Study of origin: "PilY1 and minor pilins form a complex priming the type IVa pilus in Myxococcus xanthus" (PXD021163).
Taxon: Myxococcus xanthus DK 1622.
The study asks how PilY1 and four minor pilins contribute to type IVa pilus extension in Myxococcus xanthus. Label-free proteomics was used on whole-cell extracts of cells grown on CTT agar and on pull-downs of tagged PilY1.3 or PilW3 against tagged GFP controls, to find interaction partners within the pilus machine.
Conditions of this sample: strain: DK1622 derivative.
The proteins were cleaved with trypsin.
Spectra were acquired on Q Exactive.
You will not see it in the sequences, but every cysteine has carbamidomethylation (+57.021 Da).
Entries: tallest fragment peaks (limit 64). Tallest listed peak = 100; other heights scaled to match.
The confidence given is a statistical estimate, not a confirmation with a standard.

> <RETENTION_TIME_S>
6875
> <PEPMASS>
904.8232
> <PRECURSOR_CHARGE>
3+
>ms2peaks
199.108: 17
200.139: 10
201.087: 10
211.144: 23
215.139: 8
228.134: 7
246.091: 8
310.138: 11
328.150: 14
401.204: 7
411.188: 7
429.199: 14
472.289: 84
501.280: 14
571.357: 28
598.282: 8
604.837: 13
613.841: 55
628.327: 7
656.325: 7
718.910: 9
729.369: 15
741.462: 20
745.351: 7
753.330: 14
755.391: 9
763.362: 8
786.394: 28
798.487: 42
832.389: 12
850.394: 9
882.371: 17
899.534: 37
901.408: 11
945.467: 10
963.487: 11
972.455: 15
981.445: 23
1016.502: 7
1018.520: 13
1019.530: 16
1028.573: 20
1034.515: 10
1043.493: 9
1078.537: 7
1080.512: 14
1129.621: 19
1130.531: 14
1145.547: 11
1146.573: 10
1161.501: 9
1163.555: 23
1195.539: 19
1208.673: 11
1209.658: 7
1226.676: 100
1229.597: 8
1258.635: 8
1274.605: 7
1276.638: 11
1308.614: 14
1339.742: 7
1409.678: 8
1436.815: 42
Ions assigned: 472.289: y4+, 571.357: y5+, 741.462: y7+, 798.487: y8+, 899.534: y9+, 1028.573: y10+, 1129.621: y11+, 1226.676: y12+, 613.841: y12++, 1436.815: y14+, 718.910: y14++, 215.139: b2+, 763.362: b8+, 850.394: b9+, 963.487: b10+, 1034.515: b11+, 1163.555: b12+, 1276.638: b13+, 228.134: y4-NH3++, 1208.673: y12-H2O+, 1209.658: y12-NH3+, 604.837: y12-H2O++, 598.282: b7-H2O+, 745.351: b8-H2O+, 832.389: b9-H2O+, 945.467: b10-H2O+, 1016.502: b11-H2O+, 1145.547: b12-H2O+, 1258.635: b13-H2O+, 199.108: PT internal, 201.087: AE internal, 211.144: LP internal, 310.138: PTE-H2O internal, 328.150: PTE internal, 401.204: SLAE internal, 429.199: PTET internal
Assignment: LTGASDAFSLAELPLPTETGGLVPLSR (99%)
Mods: none | Elemental formula: C121H198N30O40 | Calculated mass: 2711.4382 Da | Precursor mass error: +3.5 ppm | Intensity explained: 68% | Bonds covered: 15 of 26 | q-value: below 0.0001 | Organism: Myxococcus xanthus | Neutral mass: 2711.448 Da